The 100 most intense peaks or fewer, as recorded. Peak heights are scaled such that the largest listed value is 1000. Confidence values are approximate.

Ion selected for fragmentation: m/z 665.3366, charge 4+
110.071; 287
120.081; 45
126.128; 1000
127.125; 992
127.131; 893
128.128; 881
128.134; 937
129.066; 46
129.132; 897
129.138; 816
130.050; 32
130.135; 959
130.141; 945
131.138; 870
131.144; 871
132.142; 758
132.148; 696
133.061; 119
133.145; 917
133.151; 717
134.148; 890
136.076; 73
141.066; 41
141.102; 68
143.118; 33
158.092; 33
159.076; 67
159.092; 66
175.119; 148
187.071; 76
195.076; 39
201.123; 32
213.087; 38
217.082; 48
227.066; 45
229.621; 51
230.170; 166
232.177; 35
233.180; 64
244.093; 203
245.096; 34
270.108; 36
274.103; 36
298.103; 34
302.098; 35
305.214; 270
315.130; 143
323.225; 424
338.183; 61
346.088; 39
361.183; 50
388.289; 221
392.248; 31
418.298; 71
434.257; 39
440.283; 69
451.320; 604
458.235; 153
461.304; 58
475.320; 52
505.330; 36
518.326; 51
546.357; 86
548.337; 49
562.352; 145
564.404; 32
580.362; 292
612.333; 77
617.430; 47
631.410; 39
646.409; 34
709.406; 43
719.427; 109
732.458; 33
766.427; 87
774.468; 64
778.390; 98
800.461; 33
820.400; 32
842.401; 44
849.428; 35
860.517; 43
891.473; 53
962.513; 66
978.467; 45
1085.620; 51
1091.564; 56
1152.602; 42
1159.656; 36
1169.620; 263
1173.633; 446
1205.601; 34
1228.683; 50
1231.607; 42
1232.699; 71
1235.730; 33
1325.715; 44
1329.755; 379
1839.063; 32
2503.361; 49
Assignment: DQALK[TMTpro]DDDAETGLTDGEEK[TMTpro]
Confidence: 0.99
Modified residues: a TMTpro tag on K5 and a TMTpro tag on K19 | Elemental formula: C98[13C]14H182N24[15N]4O45 | Calculated mass: 2657.3165 Da | Explained intensity: 76% | From protein: Synaptotagmin-1 (Syt1, P21707) | Position in protein: 115-133 | Organism: Rattus norvegicus | Order not fixed by the main ion series: D1-Q2, L4-K5, A9-T11, G12-D15
Ion assignments: [(126.128, "reporter ion"), (127.125, "reporter ion"), (130.135, "reporter ion"), (130.141, "reporter ion"), (128.134, "reporter ion"), (133.145, "reporter ion"), (129.132, "reporter ion"), (127.131, "reporter ion"), (134.148, "reporter ion"), (128.128, "reporter ion"), (131.144, "reporter ion"), (131.138, "reporter ion"), (129.138, "reporter ion"), (132.142, "reporter ion"), (133.151, "reporter ion"), (132.148, "reporter ion"), (451.320, "y1"), (580.362, "y2"), (305.214, "cleaved tag"), (244.093, "b2"), (562.352, "y2-18"), (315.130, "b3"), (778.390, "internal K[TMTpro]DDD"), (766.427, "y4"), (617.430, "internal ALK[TMTpro]"), (227.066, "b2-17"), (842.401, "y13^2"), (709.406, "y3"), (860.517, "b5"), (1152.602, "y8"), (346.088, "internal DDD"), (274.103, "internal TDG"), (302.098, "internal DDA"), (245.096, "b2 M+1"), (1205.601, "b8"), (298.103, "b3-17"), (732.458, "internal ALK[TMTpro]D")]

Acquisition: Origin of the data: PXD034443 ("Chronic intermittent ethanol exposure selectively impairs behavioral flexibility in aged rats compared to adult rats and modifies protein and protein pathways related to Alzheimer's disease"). The sample was obtained from Rattus norvegicus. The sample: material: hippocampus; time: young adult (8 weeks old at start); tmt mix: ethanol gavage and water gavage rats; fraction: 24. The peptides come from proteins digested with trypsin. MS/MS acquired on Q Exactive HF.